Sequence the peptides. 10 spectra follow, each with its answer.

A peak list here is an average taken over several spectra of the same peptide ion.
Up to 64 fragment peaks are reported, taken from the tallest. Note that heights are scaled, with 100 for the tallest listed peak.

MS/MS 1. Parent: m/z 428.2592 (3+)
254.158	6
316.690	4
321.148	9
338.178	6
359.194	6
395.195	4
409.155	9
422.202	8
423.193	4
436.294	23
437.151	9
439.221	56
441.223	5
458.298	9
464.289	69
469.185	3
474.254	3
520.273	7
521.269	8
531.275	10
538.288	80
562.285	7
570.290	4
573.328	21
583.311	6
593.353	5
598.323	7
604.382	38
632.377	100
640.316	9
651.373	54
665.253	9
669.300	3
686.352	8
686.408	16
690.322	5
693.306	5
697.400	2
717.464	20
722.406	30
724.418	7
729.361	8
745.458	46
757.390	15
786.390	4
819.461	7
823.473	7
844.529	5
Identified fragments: 254.158 -> b2 | 316.690 -> b6++ | 321.148 -> y2-NH3 | 338.178 -> y2 | 422.202 -> y3-NH3 | 436.294 -> a4 | 439.221 -> y3 | 464.289 -> b4 | 520.273 -> y4-H2O | 521.269 -> y4-NH3 | 538.288 -> y4 | 593.353 -> y10++ | 604.382 -> a6 | 632.377 -> b6 | 651.373 -> y5 | 717.464 -> a7 | 722.406 -> y6 | 745.458 -> b7 | 819.461 -> y7 | 844.529 -> b8
Putative peptide: PRPLPALVTYR
Certainty: confident, 99%

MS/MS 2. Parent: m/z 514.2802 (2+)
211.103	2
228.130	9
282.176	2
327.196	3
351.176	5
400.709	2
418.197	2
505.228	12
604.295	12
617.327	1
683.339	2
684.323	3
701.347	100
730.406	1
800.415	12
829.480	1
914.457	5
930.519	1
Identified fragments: 211.103 -> b2-NH3 | 228.130 -> b2 | 327.196 -> b3 | 351.176 -> y7++ | 400.709 -> y8++ | 418.197 -> y4 | 505.228 -> y5 | 604.295 -> y6 | 683.339 -> y7-H2O | 684.323 -> y7-NH3 | 701.347 -> y7 | 800.415 -> y8 | 914.457 -> y9
Putative peptide: LNVPVSGGER
Certainty: confident, 99%

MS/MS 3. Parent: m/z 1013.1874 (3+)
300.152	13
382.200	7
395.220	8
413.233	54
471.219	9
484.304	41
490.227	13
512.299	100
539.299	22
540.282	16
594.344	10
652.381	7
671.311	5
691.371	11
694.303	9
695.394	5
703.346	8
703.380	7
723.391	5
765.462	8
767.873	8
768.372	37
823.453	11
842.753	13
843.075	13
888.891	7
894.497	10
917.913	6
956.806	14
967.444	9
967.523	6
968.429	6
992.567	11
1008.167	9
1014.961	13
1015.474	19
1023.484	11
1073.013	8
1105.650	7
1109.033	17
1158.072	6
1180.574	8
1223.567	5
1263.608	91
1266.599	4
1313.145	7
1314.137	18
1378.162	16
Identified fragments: 300.152 -> int. GIE | 382.200 -> int. PNVA | 395.220 -> b4-H2O | 413.233 -> b4 | 484.304 -> a5 | 512.299 -> b5 | 539.299 -> y5 | 594.344 -> int. PNVAVL | 652.381 -> y6 | 695.394 -> a7 | 723.391 -> b7 | 765.462 -> y7 | 888.891 -> y16++ | 894.497 -> y8 | 992.567 -> b10 | 1014.961 -> y19-NH3++ | 1015.474 -> y19-NH3++ isotope | 1023.484 -> y19++ | 1073.013 -> y20++ | 1105.650 -> b11 | 1158.072 -> y22++ | 1263.608 -> y24++ | 1313.145 -> y25++
Putative peptide: LGIEVPNVAVLVGESGDSDYEELLGGLHR
Certainty: fairly confident, 90%

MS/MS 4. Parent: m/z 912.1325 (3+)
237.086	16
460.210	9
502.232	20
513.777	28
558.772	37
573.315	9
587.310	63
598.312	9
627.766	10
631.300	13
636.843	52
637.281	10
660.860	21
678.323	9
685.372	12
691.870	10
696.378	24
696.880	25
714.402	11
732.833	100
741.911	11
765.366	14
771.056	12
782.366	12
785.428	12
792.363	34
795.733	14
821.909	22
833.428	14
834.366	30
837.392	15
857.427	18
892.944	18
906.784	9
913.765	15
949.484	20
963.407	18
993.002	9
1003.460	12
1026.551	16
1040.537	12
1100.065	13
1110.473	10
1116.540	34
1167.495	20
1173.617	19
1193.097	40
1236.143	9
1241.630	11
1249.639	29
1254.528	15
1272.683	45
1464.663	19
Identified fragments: 237.086 -> y2 | 502.232 -> b9++ | 558.772 -> b10++ | 598.312 -> int. PTSQLA | 637.281 -> y6 | 678.323 -> b6 | 765.366 -> b14++ | 792.363 -> b7 | 821.909 -> b15++ | 837.392 -> y8 | 857.427 -> b16++ | 892.944 -> b17++ | 949.484 -> b18++ | 993.002 -> b19++ | 1003.460 -> b9 | 1040.537 -> b20-H2O++ | 1100.065 -> b21++ | 1116.540 -> b10 | 1193.097 -> b23++ | 1249.639 -> b24++
Putative peptide: NVAHQQNPNLPTSQLAALSLTEGIMS
Certainty: confident, 99%

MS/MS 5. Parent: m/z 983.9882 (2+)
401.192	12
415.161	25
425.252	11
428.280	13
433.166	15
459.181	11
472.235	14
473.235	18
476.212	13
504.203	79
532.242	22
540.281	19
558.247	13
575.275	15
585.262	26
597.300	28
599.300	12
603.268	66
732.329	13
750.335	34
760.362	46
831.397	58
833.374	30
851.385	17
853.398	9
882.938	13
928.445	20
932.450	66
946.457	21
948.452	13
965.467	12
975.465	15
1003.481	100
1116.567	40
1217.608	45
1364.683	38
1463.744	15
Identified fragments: 401.192 -> int. TEAV | 415.161 -> b4-H2O | 425.252 -> y3 | 433.166 -> b4 | 476.212 -> a5 | 504.203 -> b5 | 540.281 -> y4 | 575.275 -> a6 | 585.262 -> b6-H2O | 597.300 -> y5 | 603.268 -> b6 | 732.329 -> b7-H2O | 750.335 -> b7 | 760.362 -> y6 | 831.397 -> y7 | 833.374 -> b8-H2O | 851.385 -> b8 | 882.938 -> y16++ | 932.450 -> y8 | 946.457 -> b9-H2O | 975.465 -> precursor-NH3++ | 1003.481 -> y9 | 1116.567 -> y10 | 1217.608 -> y11 | 1364.683 -> y12 | 1463.744 -> y13
Putative peptide: MATEAVFTIATAYGDHIR
Certainty: confident, 99%

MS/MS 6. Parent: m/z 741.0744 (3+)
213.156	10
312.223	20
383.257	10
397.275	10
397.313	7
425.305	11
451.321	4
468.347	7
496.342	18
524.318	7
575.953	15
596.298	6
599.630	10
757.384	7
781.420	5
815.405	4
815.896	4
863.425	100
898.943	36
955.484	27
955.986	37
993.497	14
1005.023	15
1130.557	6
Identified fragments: 213.156 -> b2 | 312.223 -> b3 | 383.257 -> int. VVLA | 397.313 -> a4 | 425.305 -> b4 | 468.347 -> a5 | 496.342 -> b5 | 524.318 -> y4 | 757.384 -> y15++ | 781.420 -> y7 | 863.425 -> y17++ | 898.943 -> y18++ | 955.484 -> y19++ | 955.986 -> y19++ isotope | 993.497 -> y9 | 1005.023 -> y20++ | 1130.557 -> y10
Putative peptide: LVVLAPDGGAVVHPDAADLVHR
Certainty: fairly confident, 90%

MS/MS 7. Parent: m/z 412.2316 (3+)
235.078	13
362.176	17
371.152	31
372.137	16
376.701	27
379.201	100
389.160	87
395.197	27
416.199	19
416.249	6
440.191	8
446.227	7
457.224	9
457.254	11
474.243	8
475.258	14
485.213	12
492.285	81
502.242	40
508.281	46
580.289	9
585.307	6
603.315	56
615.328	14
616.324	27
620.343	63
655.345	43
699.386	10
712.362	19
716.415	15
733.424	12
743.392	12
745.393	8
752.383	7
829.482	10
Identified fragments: 235.078 -> b2-NH3 | 362.176 -> y3-NH3 | 371.152 -> b3-H2O | 372.137 -> b3-NH3 | 379.201 -> y3 | 389.160 -> b3 | 446.227 -> int. QLFG | 474.243 -> a4 | 475.258 -> y4-NH3 | 485.213 -> b4-NH3 | 492.285 -> y4 | 502.242 -> b4 | 603.315 -> y5-NH3 | 615.328 -> b5 | 620.343 -> y5 | 733.424 -> y6 | 743.392 -> b6 | 829.482 -> y7-NH3
Putative peptide: NHHLLQLFGR
Certainty: confident, 99%

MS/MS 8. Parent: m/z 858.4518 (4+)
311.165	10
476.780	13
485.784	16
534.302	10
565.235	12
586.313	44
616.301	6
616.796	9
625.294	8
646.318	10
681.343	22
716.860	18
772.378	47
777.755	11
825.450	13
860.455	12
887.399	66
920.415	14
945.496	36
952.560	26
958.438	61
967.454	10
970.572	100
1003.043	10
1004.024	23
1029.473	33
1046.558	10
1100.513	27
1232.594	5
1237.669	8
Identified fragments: 311.165 -> int. PAAA | 476.780 -> b9-H2O++ | 485.784 -> b9++ | 586.313 -> y6 | 772.378 -> y8 | 777.755 -> b22+++ | 887.399 -> y9 | 945.496 -> b18++ | 952.560 -> b9-H2O | 958.438 -> y10 | 970.572 -> b9 | 1029.473 -> y11 | 1100.513 -> y12
Putative peptide: LIHLHAATLPPSPSPEEVLSQLAAADGEPAAAEK
Certainty: fairly confident, 90%

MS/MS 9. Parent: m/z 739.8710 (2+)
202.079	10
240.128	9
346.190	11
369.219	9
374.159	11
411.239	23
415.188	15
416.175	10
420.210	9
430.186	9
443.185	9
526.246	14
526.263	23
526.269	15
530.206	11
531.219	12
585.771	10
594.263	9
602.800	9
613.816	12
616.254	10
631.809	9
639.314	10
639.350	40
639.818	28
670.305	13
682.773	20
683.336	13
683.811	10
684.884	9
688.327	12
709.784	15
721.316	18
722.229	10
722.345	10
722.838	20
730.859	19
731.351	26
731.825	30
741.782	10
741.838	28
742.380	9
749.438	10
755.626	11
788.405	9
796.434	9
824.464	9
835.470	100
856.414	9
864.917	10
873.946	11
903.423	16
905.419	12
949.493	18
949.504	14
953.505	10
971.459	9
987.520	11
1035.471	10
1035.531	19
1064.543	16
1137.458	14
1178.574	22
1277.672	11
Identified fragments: 202.079 -> b2 | 411.239 -> y3 | 415.188 -> b4 | 416.175 -> int. SVND | 443.185 -> int. VNDN | 526.269 -> y4 | 530.206 -> b5 | 639.314 -> y11++ | 639.350 -> y5 | 730.859 -> precursor-H2O++ | 731.351 -> precursor-NH3++ | 835.470 -> y7 | 949.504 -> y8 | 1064.543 -> y9 | 1178.574 -> y10 | 1277.672 -> y11
Putative peptide: NSVNDNPVIDVHR
Certainty: confident, 99%

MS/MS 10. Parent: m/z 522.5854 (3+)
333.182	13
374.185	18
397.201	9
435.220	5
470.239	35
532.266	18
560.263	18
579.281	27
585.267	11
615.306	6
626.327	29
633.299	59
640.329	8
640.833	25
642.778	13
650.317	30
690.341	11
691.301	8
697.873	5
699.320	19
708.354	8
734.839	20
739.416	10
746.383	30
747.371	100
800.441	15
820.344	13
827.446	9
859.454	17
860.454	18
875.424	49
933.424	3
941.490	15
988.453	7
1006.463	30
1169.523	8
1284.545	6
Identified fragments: 333.182 -> y3 | 397.201 -> b4 | 470.239 -> y4 | 532.266 -> a5 | 560.263 -> b5 | 585.267 -> y9++ | 633.299 -> y5 | 642.778 -> y10++ | 691.301 -> b6 | 699.320 -> y11++ | 734.839 -> y12++ | 746.383 -> y6 | 820.344 -> b7 | 875.424 -> y7 | 933.424 -> b8 | 988.453 -> y8-H2O | 1006.463 -> y8 | 1169.523 -> y9 | 1284.545 -> y10
Putative peptide: PALDYMELYHSAR
Certainty: confident, 99%

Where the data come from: The analysed material came from Zea mays. For these spectra the fragmentation method was CID.